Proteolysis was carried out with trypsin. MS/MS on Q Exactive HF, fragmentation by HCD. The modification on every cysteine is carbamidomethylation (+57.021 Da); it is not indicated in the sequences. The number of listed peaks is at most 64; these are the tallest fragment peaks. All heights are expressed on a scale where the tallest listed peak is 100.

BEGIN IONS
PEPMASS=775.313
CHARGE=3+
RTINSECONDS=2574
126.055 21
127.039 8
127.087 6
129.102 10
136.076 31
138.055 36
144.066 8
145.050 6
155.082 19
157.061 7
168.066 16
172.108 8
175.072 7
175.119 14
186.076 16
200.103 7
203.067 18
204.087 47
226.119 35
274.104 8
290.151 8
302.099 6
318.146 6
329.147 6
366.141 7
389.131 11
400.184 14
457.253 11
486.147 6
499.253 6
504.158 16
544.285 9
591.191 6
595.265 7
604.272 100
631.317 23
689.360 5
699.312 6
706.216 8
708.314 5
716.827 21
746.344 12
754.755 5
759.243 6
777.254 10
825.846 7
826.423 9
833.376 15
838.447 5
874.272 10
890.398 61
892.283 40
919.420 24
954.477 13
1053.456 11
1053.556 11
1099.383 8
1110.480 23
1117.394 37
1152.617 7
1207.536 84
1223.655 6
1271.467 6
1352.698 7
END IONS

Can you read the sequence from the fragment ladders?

Given a precursor m/z of 775.313 and a charge of 3+, the neutral mass equals 2322.917 Da.

The y-ion series, read from the C-terminus, with a start of 19.018 (water plus a proton):
y1 175.119: +156.101 = R
y(n) 457.253: +282.134 = an unassigned stretch
y(n) 544.285: +87.032 = S
y(n) 631.317: +87.032 = S
y(n) 746.344: +115.027 = D
y(n) 833.376: +87.032 = S
y(n) 890.398: +57.022 = G
y(n) 1053.456: +163.058 = Y
y(n) 1110.480: +57.024 = G
y(n) 1207.536: +97.056 = P
Step from the last y ion to MH+: 1116.39 = an unassigned stretch

Take a proton (1.007) as the start and read the b series from the N-terminus:
b2 203.067: +202.060 = possibly A + M, or D + S (order not shown)
b3 274.104: +71.037 = A
b4 389.131: +115.027 = D
b5 504.158: +115.027 = D
b6 591.191: +87.033 = S
b7 706.216: +115.025 = D
b8 777.254: +71.038 = A
b9 892.283: +115.029 = D
b11 1117.394: +225.111 = possibly P + Q (order not shown)
b13 1271.467: +154.073 = possibly G + P (order not shown)

From these steps alone: [202.060 Da]ADDSDAD[225.111 Da]PGYGSDSS[282.134 Da]R.

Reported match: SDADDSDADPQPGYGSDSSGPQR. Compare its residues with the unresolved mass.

202.060 Da is SD, whose residues add up to 202.059.
225.111 Da is PQ, whose residues add up to 225.111.
282.134 Da is GPQ, whose residues add up to 282.133.
Whole peptide: calculated 2322.911 Da, measured 2322.917.

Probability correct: 0.99
Matched peaks: 604.272 y12(2+), 1207.536 y12, 890.398 y9, 892.283 b9, 1117.394 b11, 226.119 PQ internal, 136.076 immonium Y, 631.317 y6, 1110.480 y11, 716.827 y14(2+), 155.082 PG internal, 203.067 b2, 504.158 b5, 833.376 y8, 175.119 y1, 746.344 y7, 1053.456 y10, 389.131 b4, 457.253 y4, 874.272 b9-H2O, 777.254 b8, 544.285 y5, 706.216 b7, 274.104 b3, 1099.383 b11-H2O, 175.072 a2, 595.265 y12-H2O(2+), 329.147 SSGP internal, 486.147 b5-H2O, 318.146 PGY internal, 127.087 PG-CO internal, 591.191 b6, 759.243 b8-H2O, 302.099 DAD internal, 1271.467 b13, 708.314 y14-NH3(2+)